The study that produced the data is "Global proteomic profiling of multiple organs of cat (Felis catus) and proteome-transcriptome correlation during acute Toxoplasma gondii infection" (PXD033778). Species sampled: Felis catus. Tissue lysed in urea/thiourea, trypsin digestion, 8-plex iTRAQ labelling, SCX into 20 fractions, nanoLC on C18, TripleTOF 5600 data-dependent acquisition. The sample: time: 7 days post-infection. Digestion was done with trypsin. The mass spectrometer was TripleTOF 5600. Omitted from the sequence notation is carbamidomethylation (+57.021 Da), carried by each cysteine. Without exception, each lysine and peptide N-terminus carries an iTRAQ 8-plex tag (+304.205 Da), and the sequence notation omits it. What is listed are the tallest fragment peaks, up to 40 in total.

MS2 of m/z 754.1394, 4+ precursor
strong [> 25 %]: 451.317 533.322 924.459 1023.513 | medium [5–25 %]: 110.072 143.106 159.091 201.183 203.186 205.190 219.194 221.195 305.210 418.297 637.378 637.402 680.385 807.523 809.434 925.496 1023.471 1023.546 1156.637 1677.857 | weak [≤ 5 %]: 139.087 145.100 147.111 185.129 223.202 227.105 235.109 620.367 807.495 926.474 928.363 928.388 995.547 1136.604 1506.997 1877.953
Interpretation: IDFEDVIAEPEGTHSFDGIWK - 99%
Modifications: only the fixed ones
Elemental formula: C124[13C]14H205N31[15N]2O42
Mass error: -1.5 ppm
Matched intensity: 68%
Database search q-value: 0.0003
Stretches of unproven order: A8-E9, P10-H14, S15-D17, G18-I19
Peak labels: immonium H 110.072, immonium W 159.091, IA internal 185.129, EP internal 227.105, SF internal 235.109, tag ion 305.210, b1 418.297, y1 451.317, b2 533.322, y2-NH3 620.367, y2 637.402, b3 680.385, y4 807.495, b4 809.434, b5 924.459, b6 1023.546, b7 1136.604, y7 1156.637, y12 1677.857, y14 1877.953